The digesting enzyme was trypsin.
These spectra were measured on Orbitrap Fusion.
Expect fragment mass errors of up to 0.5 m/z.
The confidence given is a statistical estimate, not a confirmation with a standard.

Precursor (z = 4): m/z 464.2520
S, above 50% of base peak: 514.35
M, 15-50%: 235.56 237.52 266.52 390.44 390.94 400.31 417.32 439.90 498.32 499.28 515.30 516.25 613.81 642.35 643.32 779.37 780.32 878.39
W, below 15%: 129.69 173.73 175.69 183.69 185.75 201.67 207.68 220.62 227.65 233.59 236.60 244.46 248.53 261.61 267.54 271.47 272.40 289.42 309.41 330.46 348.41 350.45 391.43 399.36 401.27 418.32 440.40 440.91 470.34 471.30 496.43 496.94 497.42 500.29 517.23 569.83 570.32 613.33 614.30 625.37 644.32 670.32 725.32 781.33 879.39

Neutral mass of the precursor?
Applying (m/z − 1.00728) × 4 yields 1852.979 Da.

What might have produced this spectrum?
1) QC(cam)QVLSFIVHKPNQR | 99%

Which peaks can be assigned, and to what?
514.35: y4, 642.35: y5, 779.37: y6, 515.30: y4 13C, 390.44: y6^2+, 780.32: y6 13C, 400.31: y3-NH3 or b3-NH3, 417.32: y3 or b3, 643.32: y5 13C, 498.32: b4-H2O, 439.90: y7^2+, 878.39: y7, 613.81: y10^2+, 879.39: y7 13C, 496.43: y8^2+ or y4-H2O, 625.37: y5-NH3, 569.83: y9^2+

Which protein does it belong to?
Ribulose bisphosphate carboxylase small subunit (cbbS, Q10WH8), residues 95 to 109.

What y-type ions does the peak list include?
y4, y5, y6, y7, y9 and y10.

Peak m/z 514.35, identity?
The signal at m/z 514.35 is annotated y4: the last 4 residues (PNQR), charge 1+.

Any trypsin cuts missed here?
None.